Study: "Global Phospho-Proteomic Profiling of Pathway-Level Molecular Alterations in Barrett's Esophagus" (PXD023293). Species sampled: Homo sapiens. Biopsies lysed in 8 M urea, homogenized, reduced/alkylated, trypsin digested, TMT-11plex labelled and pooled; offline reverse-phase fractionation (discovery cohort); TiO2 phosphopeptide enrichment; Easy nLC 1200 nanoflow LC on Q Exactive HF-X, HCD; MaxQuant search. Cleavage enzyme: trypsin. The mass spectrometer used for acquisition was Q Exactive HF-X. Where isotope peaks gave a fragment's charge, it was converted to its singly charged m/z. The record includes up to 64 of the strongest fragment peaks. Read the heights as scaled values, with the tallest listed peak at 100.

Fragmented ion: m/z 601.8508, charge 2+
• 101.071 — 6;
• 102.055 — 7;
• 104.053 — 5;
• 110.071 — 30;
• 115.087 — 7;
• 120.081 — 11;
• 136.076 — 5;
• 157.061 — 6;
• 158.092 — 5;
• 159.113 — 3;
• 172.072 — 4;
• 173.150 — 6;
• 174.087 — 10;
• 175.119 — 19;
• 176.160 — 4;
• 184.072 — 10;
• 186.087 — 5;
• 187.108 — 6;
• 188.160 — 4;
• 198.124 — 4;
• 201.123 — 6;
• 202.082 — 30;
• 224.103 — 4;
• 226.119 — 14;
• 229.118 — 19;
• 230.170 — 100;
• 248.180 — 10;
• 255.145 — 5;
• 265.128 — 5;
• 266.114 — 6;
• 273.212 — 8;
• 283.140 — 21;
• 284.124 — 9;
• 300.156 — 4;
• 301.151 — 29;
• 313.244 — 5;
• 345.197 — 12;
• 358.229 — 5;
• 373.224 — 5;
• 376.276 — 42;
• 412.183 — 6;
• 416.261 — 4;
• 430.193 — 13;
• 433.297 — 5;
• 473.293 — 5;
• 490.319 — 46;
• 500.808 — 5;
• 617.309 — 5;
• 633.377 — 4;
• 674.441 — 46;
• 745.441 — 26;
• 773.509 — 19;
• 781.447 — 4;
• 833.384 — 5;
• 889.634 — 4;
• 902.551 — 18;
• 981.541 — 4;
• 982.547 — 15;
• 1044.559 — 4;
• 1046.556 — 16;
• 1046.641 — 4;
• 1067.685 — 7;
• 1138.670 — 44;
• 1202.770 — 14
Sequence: NSVEVALNK[+229.1629]
Reliability: 99%
Chemical formula: C49[13C]4H92N13[15N]O17; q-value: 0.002; Protein match: Tyrosine--tRNA ligase, cytoplasmic (YARS1, P54577); Location: 311-319; Organism: Homo sapiens
Assigned peaks:
• 101.071 — 6 "?";
• 102.055 — 7 "immonium E";
• 104.053 — 5 "?";
• 110.071 — 30 "?";
• 115.087 — 7 "?";
• 120.081 — 11 "?";
• 136.076 — 5 "?";
• 157.061 — 6 "?";
• 158.092 — 5 "?";
• 159.113 — 3 "?";
• 172.072 — 4 "?";
• 173.150 — 6 "?";
• 174.087 — 10 "a2";
• 175.119 — 19 "?";
• 176.160 — 4 "?";
• 184.072 — 10 "b2-H2O";
• 186.087 — 5 "?";
• 187.108 — 6 "?";
• 188.160 — 4 "?";
• 198.124 — 4 "?";
• 201.123 — 6 "?";
• 202.082 — 30 "b2";
• 224.103 — 4 "?";
• 226.119 — 14 "?";
• 229.118 — 19 "?";
• 230.170 — 100 "tag ion";
• 248.180 — 10 "?";
• 255.145 — 5 "?";
• 265.128 — 5 "?";
• 266.114 — 6 "?";
• 273.212 — 8 "?";
• 283.140 — 21 "b3-H2O";
• 284.124 — 9 "b3-NH3";
• 300.156 — 4 "internal-EVA";
• 301.151 — 29 "b3";
• 313.244 — 5 "?";
• 345.197 — 12 "?";
• 358.229 — 5 "?";
• 373.224 — 5 "?";
• 376.276 — 42 "y1";
• 412.183 — 6 "b4-H2O";
• 416.261 — 4 "?";
• 430.193 — 13 "b4";
• 433.297 — 5 "?";
• 473.293 — 5 "y2-NH3";
• 490.319 — 46 "y2";
• 500.808 — 5 "?";
• 617.309 — 5 "?";
• 633.377 — 4 "?";
• 674.441 — 46 "y4";
• 745.441 — 26 "?";
• 773.509 — 19 "y5";
• 781.447 — 4 "?";
• 833.384 — 5 "?";
• 889.634 — 4 "?";
• 902.551 — 18 "y6";
• 981.541 — 4 "?";
• 982.547 — 15 "?";
• 1044.559 — 4 "?";
• 1046.556 — 16 "?";
• 1046.641 — 4 "?";
• 1067.685 — 7 "?";
• 1138.670 — 44 "?";
• 1202.770 — 14 "?"